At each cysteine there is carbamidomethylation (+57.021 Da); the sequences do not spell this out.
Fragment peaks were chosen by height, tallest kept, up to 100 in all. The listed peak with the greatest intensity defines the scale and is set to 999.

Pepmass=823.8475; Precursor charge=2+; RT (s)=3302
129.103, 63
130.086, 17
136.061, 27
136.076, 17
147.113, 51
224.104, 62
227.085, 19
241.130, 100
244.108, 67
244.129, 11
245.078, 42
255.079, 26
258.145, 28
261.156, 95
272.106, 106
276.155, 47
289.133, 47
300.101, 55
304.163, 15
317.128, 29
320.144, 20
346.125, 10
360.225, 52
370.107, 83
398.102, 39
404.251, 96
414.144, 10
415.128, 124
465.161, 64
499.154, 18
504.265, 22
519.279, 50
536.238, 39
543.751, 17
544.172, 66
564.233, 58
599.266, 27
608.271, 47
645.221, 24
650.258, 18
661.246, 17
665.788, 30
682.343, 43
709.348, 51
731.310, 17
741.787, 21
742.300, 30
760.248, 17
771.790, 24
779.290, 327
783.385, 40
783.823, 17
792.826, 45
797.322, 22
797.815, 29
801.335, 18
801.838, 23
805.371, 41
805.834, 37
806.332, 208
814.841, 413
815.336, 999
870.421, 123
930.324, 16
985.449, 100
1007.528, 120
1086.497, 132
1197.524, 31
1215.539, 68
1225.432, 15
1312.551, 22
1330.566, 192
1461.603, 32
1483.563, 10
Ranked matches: no confident match

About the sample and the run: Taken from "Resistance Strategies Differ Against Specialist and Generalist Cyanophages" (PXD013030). Sample conditions: organism: Synechococcus; treatment: cyanophage infection. Peptides were generated by digestion with trypsin. Mass spectrometer Q Exactive, fragmentation HCD.